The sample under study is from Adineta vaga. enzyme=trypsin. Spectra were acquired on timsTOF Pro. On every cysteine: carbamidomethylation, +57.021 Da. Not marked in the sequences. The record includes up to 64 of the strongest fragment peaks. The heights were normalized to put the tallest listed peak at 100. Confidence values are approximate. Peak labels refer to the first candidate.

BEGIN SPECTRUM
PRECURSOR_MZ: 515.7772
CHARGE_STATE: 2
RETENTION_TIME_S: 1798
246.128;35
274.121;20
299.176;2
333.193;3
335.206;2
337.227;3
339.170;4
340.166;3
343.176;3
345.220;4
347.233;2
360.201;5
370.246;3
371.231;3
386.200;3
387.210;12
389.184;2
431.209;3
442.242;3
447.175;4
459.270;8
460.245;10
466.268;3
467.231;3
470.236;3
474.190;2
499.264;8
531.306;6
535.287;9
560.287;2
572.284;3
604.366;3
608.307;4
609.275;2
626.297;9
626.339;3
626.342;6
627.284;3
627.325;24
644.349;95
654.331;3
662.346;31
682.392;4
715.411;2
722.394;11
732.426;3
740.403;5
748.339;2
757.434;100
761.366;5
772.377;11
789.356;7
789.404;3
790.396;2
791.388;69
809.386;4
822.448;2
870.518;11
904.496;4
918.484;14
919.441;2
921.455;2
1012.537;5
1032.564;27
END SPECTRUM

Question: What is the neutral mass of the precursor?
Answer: 1029.540 Da, found by subtracting 1.00728 from the m/z and multiplying the difference by 2.

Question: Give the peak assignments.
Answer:
m/z 360.201: y3 +ANR
m/z 459.270: y4 +V
m/z 644.349: y6 +QG
m/z 757.434: y7 +L
m/z 870.518: y8 +L
m/z 274.121: b2 +CL
m/z 387.210: b3 +L
m/z 572.284: b5 +QG
m/z 343.176: y3-NH3
m/z 442.242: y4-NH3
m/z 499.264: y5-NH3
m/z 627.325: y6-NH3
m/z 740.403: y7-NH3
m/z 654.331: b6-NH3
m/z 246.128: a2

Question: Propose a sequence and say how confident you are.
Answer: CLLQGVANR
Reliability: secure, 99%

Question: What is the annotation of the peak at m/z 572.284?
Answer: Peak m/z 572.284 -> b5: the first 5 residues (CLLQG), charge 1+.

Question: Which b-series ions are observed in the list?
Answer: b2, b3 and b5.

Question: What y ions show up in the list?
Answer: y3, y4, y6, y7 and y8.